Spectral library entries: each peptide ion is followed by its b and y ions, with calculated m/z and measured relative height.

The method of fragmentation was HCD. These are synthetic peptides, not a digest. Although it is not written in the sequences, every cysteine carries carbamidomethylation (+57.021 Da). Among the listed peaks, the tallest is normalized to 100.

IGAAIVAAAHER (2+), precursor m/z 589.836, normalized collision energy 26
{171.11, 12%} "b2"
{175.12, 7%} "y1"
{242.15, 26%} "b3"
{304.16, 7%} "y2"
{313.19, 78%} "b4"
{327.67, 1%} "y6^2+"
{377.20, 5%} "y7^2+"
{426.27, 34%} "b5"
{433.75, 10%} "y8^2+"
{441.22, 13%} "y3"
{469.26, 19%} "y9^2+"
{504.78, 22%} "y10^2+"
{512.26, 21%} "y4"
{525.34, 14%} "b6"
{533.29, 29%} "y11^2+"
{583.29, 41%} "y5"
{596.38, 8%} "b7"
{654.33, 79%} "y6"
{667.41, 3%} "b8"
{738.45, 2%} "b9"
{753.40, 100%} "y7"
{866.48, 32%} "y8"
{875.51, 2%} "b10"
{937.52, 9%} "y9"
{1004.55, 2%} "b11"
{1008.56, 3%} "y10"
{1065.58, 5%} "y11"

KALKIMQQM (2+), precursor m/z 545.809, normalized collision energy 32
{150.06, 100%} "y1"
{200.14, 24%} "b2"
{278.12, 79%} "y2"
{313.22, 76%} "b3"
{343.23, 10%} "b6^2+"
{406.18, 17%} "y3"
{407.25, 48%} "b7^2+"
{441.32, 55%} "b4"
{471.28, 34%} "b8^2+"
{537.22, 10%} "y4"
{554.40, 41%} "b5"
{650.30, 14%} "y5"
{685.44, 62%} "b6"
{778.40, 45%} "y6"
{813.50, 97%} "b7"
{891.48, 52%} "y7"
{941.56, 21%} "b8"
{962.52, 55%} "y8"

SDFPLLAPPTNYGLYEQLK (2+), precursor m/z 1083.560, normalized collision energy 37
{147.11, 8%} "y1"
{203.07, 8%} "b2"
{260.20, 10%} "y2"
{350.13, 30%} "b3"
{388.26, 10%} "y3"
{447.19, 42%} "b4"
{517.30, 17%} "y4"
{560.27, 19%} "b5"
{663.34, 7%} "y11^2+"
{673.36, 7%} "b6"
{680.36, 27%} "y5"
{711.87, 24%} "y12^2+"
{744.39, 15%} "b7"
{793.45, 8%} "y6"
{850.47, 28%} "y7"
{1013.53, 18%} "y8"
{1127.57, 10%} "y9"
{1228.62, 9%} "y10"
{1325.67, 22%} "y11"
{1422.73, 100%} "y12"
{1493.76, 12%} "y13"
{1606.85, 2%} "y14"

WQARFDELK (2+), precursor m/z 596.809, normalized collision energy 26
{147.11, 42%} "y1"
{260.20, 70%} "y2"
{315.15, 7%} "b2"
{389.24, 19%} "y3"
{467.21, 9%} "b7^2+"
{503.77, 5%} "y8^2+"
{504.27, 4%} "y4"
{523.76, 4%} "b8^2+"
{542.28, 3%} "b4"
{651.33, 2%} "y5"
{689.35, 1%} "b5"
{804.38, 37%} "b6"
{878.47, 19%} "y7"
{933.42, 100%} "b7"
{1006.53, 5%} "y8"
{1046.51, 56%} "b8"

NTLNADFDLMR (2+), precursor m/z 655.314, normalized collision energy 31
{175.12, 12%} "y1"
{216.10, 53%} "b2"
{306.16, 6%} "y2"
{329.18, 14%} "b3"
{419.24, 17%} "y3"
{443.22, 4%} "b4"
{514.26, 5%} "b5"
{534.27, 11%} "y4"
{629.29, 1%} "b6"
{681.34, 33%} "y5"
{796.37, 42%} "y6"
{867.40, 47%} "y7"
{981.45, 100%} "y8"
{1094.53, 46%} "y9"
{1195.58, 1%} "y10"

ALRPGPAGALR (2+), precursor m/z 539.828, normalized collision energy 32
{175.12, 45%} "y1"
{185.13, 15%} "b2"
{292.68, 3%} "y6^2+"
{341.23, 53%} "b3"
{360.71, 3%} "b8^2+"
{369.72, 22%} "y8^2+"
{396.23, 8%} "b9^2+"
{416.26, 2%} "y4"
{447.77, 6%} "y9^2+"
{495.30, 2%} "b5"
{584.35, 8%} "y6"
{641.37, 8%} "y7"
{663.39, 3%} "b7"
{720.42, 7%} "b8"
{738.43, 100%} "y8"
{791.45, 20%} "b9"
{904.54, 21%} "b10"

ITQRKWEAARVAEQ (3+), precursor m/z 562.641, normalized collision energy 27
{147.08, 67%} "y1"
{215.14, 19%} "b2"
{276.12, 5%} "y2"
{314.20, 2%} "b5^2+"
{407.24, 30%} "b6^2+"
{471.76, 28%} "b7^2+"
{499.30, 2%} "b4"
{507.28, 9%} "b8^2+"
{530.26, 5%} "y9^2+"
{542.80, 2%} "b9^2+"
{602.33, 5%} "y5"
{620.85, 7%} "b10^2+"
{627.39, 21%} "b5"
{670.38, 5%} "b11^2+"
{672.36, 7%} "y11^2+"
{673.36, 16%} "y6"
{705.90, 21%} "b12^2+"
{736.39, 58%} "y12^2+"
{744.40, 40%} "y7"
{770.42, 100%} "b13^2+"
{786.92, 98%} "y13^2+"
{873.44, 21%} "y8"
{1059.52, 5%} "y9"

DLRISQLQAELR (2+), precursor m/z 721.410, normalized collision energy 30
{175.12, 6%} "y1"
{229.12, 2%} "b2"
{288.20, 15%} "y2"
{385.22, 3%} "b3"
{488.28, 1%} "y4"
{607.35, 3%} "y10^2+"
{616.34, 2%} "y5"
{663.90, 100%} "y11^2+"
{713.39, 3%} "b6"
{729.43, 2%} "y6"
{826.48, 2%} "b7"
{857.48, 2%} "y7"
{944.52, 7%} "y8"
{954.54, 2%} "b8"
{1025.57, 1%} "b9"
{1057.60, 5%} "y9"
{1154.62, 11%} "b10"
{1267.70, 2%} "b11"

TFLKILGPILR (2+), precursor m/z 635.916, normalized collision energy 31
{175.12, 22%} "y1"
{249.12, 66%} "b2"
{362.21, 24%} "b3"
{455.32, 32%} "y8^2+"
{490.30, 10%} "b4"
{498.34, 14%} "y4"
{511.86, 29%} "y9^2+"
{555.36, 66%} "y5"
{585.39, 16%} "y10^2+"
{603.39, 34%} "b5"
{668.45, 100%} "y6"
{716.47, 14%} "b6"
{773.49, 3%} "b7"
{781.53, 95%} "y7"
{909.62, 40%} "y8"
{1022.71, 17%} "y9"

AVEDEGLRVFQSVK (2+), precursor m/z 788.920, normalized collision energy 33
{147.11, 100%} "y1"
{171.11, 10%} "b2"
{246.18, 28%} "y2"
{300.16, 47%} "b3"
{333.21, 29%} "y3"
{415.18, 22%} "b4"
{461.27, 9%} "y4"
{517.31, 33%} "y9^2+"
{581.83, 72%} "y10^2+"
{601.25, 12%} "b6"
{608.34, 24%} "y5"
{639.35, 16%} "y11^2+"
{707.41, 17%} "y6"
{863.51, 11%} "y7"
{870.43, 29%} "b8"
{969.50, 21%} "b9"
{1033.62, 16%} "y9"
{1116.57, 32%} "b10"
{1162.66, 20%} "y10"
{1244.63, 25%} "b11"
{1277.68, 50%} "y11"
{1331.66, 48%} "b12"
{1430.73, 30%} "b13"

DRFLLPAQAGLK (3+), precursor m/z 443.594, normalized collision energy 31
{147.11, 8%} "y1"
{260.20, 2%} "y2"
{272.14, 7%} "b2"
{294.18, 2%} "y6^2+"
{317.22, 7%} "y3"
{342.71, 49%} "y7^2+"
{371.72, 1%} "b6^2+"
{388.26, 14%} "y4"
{419.20, 26%} "b3"
{516.31, 13%} "y5"
{532.29, 100%} "b4"
{587.35, 28%} "y6"
{645.37, 43%} "b5"
{684.40, 65%} "y7"
{813.46, 1%} "b7"